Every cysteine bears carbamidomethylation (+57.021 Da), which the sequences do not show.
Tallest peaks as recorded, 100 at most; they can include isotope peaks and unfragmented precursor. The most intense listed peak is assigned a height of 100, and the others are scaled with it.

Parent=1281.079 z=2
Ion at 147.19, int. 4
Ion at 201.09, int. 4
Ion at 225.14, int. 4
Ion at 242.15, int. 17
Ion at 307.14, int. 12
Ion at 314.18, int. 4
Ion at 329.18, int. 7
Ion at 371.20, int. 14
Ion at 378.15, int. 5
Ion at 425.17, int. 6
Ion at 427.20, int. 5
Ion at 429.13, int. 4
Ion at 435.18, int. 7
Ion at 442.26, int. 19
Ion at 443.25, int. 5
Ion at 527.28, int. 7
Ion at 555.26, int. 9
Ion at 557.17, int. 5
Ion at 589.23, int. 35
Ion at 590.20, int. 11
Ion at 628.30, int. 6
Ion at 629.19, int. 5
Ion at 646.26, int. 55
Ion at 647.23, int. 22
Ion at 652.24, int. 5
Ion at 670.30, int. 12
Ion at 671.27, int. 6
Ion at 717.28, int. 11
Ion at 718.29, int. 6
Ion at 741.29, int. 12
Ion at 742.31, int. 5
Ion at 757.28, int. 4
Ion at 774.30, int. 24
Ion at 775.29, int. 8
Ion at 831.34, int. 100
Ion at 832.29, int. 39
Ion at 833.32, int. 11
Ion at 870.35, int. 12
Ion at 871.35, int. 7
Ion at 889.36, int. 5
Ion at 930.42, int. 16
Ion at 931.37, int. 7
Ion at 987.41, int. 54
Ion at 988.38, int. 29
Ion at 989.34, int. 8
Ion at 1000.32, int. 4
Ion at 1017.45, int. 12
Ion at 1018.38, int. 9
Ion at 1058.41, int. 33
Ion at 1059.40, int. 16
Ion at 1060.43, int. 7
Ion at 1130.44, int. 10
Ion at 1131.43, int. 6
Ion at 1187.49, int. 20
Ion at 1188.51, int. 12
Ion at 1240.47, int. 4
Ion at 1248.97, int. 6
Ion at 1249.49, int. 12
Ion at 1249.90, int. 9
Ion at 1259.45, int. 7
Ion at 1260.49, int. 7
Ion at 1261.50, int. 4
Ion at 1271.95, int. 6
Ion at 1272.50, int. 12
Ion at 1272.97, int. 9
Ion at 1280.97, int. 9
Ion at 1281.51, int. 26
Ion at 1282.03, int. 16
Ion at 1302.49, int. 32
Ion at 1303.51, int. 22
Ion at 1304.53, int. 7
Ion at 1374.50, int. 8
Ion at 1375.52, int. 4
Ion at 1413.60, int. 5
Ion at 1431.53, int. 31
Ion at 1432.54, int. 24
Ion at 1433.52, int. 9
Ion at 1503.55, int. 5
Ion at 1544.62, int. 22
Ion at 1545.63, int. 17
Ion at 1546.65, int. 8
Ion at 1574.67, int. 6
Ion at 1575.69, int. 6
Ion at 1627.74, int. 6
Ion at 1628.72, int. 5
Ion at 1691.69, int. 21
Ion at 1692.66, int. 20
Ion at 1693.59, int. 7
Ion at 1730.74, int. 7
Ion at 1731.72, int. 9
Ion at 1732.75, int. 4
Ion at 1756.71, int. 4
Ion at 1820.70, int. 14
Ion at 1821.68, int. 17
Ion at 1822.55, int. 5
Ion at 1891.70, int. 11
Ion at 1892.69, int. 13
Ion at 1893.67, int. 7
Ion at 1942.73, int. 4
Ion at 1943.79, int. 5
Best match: LQEALDAEM(ox)LEDEAGVGGAGPGGACK - secure, 99%
PTMs: oxidation on M9
Elemental formula: C104H169N29O42S2
Matched intensity: 82%
Bonds covered: 23 of 25
Observed mass: 2560.143 Da
Order not fixed by the main ion series: L1-Q2, P21-G22
Fragment annotation:
147.19: y1
307.14: y2
378.15: y3
435.18: y4
589.23: y6
646.26: y7
717.28: y8
774.30: y9
831.34: y10
930.42: y11
987.41: y12
1058.41: y13
1187.49: y14
1302.49: y15
1431.53: y16
1544.62: y17
1691.69: y18
1820.70: y19
1891.70: y20
242.15: b2
371.20: b3
442.26: b4
555.26: b5
670.30: b6
741.29: b7
870.35: b8
1017.45: b9
1130.44: b10
1259.45: b11
1374.50: b12
1503.55: b13
1574.67: b14
1730.74: b16
628.30: y7-H2O
757.28: y9-NH3
1413.60: y16-H2O
225.14: b2-NH3
425.17: b4-NH3
652.24: b6-H2O
1000.32: b9-NH3
527.28: a5
1271.95: precursor-H2O^2+
1272.97: precursor-NH3^2+
443.25: b4 13C
590.20: y6 13C
647.23: y7 13C
671.27: b6 13C
718.29: y8 13C
742.31: b7 13C
775.29: y9 13C
832.29: y10 13C
871.35: b8 13C
931.37: y11 13C
988.38: y12 13C
1018.38: b9 13C
1059.40: y13 13C
1131.43: b10 13C
1188.51: y14 13C
1260.49: b11 13C
1303.51: y15 13C
1375.52: b12 13C
1432.54: y16 13C
1545.63: y17 13C
1575.69: b14 13C
1692.66: y18 13C
1731.72: b16 13C
1821.68: y19 13C
1892.69: y20 13C

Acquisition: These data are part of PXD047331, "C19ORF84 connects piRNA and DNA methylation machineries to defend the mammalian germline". Organism(s): Mus musculus. For digestion, trypsin was used. Instrument used: Orbitrap Fusion Lumos. Fragmentation used: HCD. Fragment tolerance: 0.5 m/z.